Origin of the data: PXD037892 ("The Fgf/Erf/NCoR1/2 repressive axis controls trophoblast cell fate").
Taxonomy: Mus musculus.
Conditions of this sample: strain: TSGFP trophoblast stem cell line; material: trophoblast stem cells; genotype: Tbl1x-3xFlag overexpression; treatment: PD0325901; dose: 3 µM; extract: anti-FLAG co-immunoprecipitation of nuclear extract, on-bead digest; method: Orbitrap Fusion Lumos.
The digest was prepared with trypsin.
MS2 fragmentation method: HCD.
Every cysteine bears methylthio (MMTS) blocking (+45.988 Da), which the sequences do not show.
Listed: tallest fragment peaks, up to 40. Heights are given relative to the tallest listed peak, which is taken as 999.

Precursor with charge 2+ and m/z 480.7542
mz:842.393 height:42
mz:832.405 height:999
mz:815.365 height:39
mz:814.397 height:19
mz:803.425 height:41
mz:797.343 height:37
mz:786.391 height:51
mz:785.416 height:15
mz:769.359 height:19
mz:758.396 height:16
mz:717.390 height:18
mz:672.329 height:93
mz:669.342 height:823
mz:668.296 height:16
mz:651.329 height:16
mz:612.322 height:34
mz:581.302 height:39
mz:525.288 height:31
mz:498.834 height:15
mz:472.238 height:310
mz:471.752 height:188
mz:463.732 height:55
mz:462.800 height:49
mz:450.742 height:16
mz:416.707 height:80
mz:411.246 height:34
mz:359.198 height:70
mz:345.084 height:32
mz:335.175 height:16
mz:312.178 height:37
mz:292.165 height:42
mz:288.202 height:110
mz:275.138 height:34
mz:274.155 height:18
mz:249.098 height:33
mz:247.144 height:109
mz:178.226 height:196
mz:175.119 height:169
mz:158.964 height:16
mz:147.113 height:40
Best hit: KYGSNVHR
How sure: 99%
Competing matches: none
Modified residues: none; Chemical formula: C41H65N15O12; Theoretical neutral mass: 959.4937 Da; Precursor error: +0.1 ppm; Intensity explained: 73%; Cleavages seen: 7 of 7; Protein: Neurabin-2 (Ppp1r9b, Q6R891); Taxon: Mus musculus
Explained peaks: y1 at 175.119; b2-H2O at 274.155; b2-NH3 at 275.138; b2 at 292.165; y2 at 312.178; y6++ at 335.175; y3 at 411.246; y7++ at 416.707; parent-H2O++ at 471.752; parent-NH3++ at 472.238; y4 at 525.288; y5 at 612.322; y6-H2O at 651.329; y6 at 669.342; a7 at 758.396; b7-NH3 at 769.359; b7 at 786.391; y7-H2O at 814.397; y7 at 832.405